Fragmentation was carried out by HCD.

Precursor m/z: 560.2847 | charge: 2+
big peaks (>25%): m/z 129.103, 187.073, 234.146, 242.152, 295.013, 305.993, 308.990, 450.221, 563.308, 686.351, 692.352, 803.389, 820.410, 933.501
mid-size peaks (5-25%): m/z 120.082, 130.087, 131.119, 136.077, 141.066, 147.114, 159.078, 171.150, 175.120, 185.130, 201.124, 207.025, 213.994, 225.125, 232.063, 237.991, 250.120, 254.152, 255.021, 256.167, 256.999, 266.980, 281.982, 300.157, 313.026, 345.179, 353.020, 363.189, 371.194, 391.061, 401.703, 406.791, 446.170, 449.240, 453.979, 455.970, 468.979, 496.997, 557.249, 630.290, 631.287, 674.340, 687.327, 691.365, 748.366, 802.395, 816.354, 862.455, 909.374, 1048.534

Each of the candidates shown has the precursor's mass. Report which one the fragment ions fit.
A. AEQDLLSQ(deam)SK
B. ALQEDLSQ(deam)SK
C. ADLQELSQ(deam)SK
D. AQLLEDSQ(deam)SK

Option C. Matched fragment ions of the b and y series: 7 for A, 8 for B, 11 for C and 5 for D.

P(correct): 99%
Peak identities: 129.103 [y1-H2O]; 130.087 [y1-NH3]; 147.114 [y1]; 159.078 [a2]; 187.073 [b2]; 201.124 [int LS]; 234.146 [y2]; 242.152 [int LQ]; 300.157 [b3]; 345.179 [y3-H2O]; 363.189 [y3]; 371.194 [int LQE]; 401.703 [y7-H2O²⁺]; 450.221 [y4]; 563.308 [y5]; 674.340 [y6-H2O]; 692.352 [y6]; 802.395 [y7-H2O]; 803.389 [y7-NH3]; 820.410 [y7]; 933.501 [y8]; 1048.534 [y9]